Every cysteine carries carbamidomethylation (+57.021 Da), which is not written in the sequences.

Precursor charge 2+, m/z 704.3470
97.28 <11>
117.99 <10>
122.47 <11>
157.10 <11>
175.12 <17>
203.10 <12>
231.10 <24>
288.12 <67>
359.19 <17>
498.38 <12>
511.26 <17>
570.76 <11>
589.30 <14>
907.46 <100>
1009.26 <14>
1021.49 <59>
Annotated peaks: int GV (157.10); y1+ (175.12); a2+ (203.10); b2+ (231.10); b3+ (288.12); y9++ (511.26); y11++ (589.30); y8+ (907.46)
Best candidate: TEGVNPTGSFKDR (probable)
Mods: none | Elemental formula: C59H94N18O22 | Calculated mass: 1406.6790 Da | Precursor error: +0.3 ppm | Backbone bonds with an ion: 5 of 12 | Species: Bacillus subtilis

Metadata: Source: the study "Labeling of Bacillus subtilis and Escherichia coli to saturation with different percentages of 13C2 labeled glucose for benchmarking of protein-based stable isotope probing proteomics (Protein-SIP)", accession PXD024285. Species listed for the study: Escherichia coli and Bacillus subtilis subsp. subtilis 6051-HGW. Sample conditions: strain: ATCC 6051; material: cells; medium: Bacillus minimal medium with glucose; treatment: glucose-2-13C labeling; dose: 0% 13C2 glucose (natural abundance). The proteins were cleaved with trypsin. The fragmentation method was HCD, and the measurements were made on Q Exactive Plus.